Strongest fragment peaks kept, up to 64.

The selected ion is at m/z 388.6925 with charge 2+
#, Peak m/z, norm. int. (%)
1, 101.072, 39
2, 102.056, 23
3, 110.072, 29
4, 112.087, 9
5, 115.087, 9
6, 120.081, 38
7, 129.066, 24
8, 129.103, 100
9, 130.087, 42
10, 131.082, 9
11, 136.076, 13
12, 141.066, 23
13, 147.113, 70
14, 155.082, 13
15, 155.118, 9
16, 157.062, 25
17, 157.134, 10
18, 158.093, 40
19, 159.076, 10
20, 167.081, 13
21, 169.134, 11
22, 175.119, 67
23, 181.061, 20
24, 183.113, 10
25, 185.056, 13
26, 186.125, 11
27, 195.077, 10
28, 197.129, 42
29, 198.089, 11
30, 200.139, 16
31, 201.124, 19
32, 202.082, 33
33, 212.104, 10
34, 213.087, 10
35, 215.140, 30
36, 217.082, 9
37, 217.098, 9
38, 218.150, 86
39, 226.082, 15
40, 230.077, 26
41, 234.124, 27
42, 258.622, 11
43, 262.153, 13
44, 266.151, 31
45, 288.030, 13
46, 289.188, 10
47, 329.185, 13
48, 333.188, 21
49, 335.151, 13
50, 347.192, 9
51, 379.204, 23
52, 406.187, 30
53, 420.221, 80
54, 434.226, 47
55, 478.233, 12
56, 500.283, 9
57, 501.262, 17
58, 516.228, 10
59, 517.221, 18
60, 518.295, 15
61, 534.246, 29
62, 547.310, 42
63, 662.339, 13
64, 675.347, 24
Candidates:
- (cam)-GDLSEAK - 90%
Mods: carbamidomethylation on the N-terminus; Formula: C31H53N9O14; Calculated monoisotopic mass: 775.3712 Da; Precursor error: -1.0 ppm; Matched intensity: 35%; Bonds covered: 6 of 6; Protein match: Uncharacterized protein (D9Q98_010584, A0A9D4TQP5); Protein's organism: Chlorella vulgaris; Observed mass: 775.370 Da; Residues the ladder does not order: none
Assigned peaks:
* 102.056 = E immonium
* 129.103 = y1-H2O
* 130.087 = y1-NH3
* 147.113 = y1
* 200.139 = y2-H2O
* 201.124 = y2-NH3
* 202.082 = a2
* 218.150 = y2
* 230.077 = b2
* 329.185 = y3-H2O
* 347.192 = y3
* 434.226 = y4
* 547.310 = y5
* 662.339 = y6

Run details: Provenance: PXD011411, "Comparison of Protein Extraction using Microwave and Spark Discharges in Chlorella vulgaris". The specimen is from Chlorella vulgaris. Sample conditions: material: whole cells; treatment: spark discharge; extract: pellet; time: directly processed. The digesting enzyme was trypsin. Acquisition details: instrument Q Exactive, fragmentation HCD.